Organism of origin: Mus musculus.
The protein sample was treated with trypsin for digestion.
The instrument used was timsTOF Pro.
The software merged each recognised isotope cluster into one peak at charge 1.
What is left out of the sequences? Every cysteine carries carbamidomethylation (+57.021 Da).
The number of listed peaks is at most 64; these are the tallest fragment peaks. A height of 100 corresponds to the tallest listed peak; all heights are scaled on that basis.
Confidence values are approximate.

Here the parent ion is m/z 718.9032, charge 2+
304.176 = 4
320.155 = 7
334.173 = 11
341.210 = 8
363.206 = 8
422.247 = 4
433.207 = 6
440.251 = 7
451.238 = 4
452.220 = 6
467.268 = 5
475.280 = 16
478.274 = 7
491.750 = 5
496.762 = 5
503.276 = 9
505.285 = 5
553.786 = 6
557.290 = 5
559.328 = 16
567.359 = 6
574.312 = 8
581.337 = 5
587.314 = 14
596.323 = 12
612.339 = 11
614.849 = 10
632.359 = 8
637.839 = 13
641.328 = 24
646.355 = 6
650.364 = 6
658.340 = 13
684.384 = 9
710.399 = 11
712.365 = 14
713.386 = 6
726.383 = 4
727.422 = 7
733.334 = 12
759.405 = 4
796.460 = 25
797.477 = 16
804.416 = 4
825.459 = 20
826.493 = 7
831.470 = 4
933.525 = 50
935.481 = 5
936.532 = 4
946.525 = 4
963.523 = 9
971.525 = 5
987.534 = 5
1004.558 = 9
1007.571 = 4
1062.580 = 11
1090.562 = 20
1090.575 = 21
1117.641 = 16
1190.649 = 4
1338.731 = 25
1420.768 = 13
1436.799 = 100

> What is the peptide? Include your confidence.
VGYLAHAIHQVTK (almost certain, 99%)

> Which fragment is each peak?
b3 320.155
internal-GYL 334.173
y8^2 467.268
y4 475.280
internal-IHQV 478.274
y10^2 559.328
y5 612.339
b6 641.328
parent-17^2 710.399
b7 712.365
y7 796.460
b8 825.459
y8 933.525
y9-17 987.534
y9 1004.558
a10 1062.580
b10 1090.575
y10 1117.641
parent 1436.799

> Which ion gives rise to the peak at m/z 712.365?
The peak at m/z 712.365 is the ion b7, which here means the first 7 residues (VGYLAHA), charge 1+.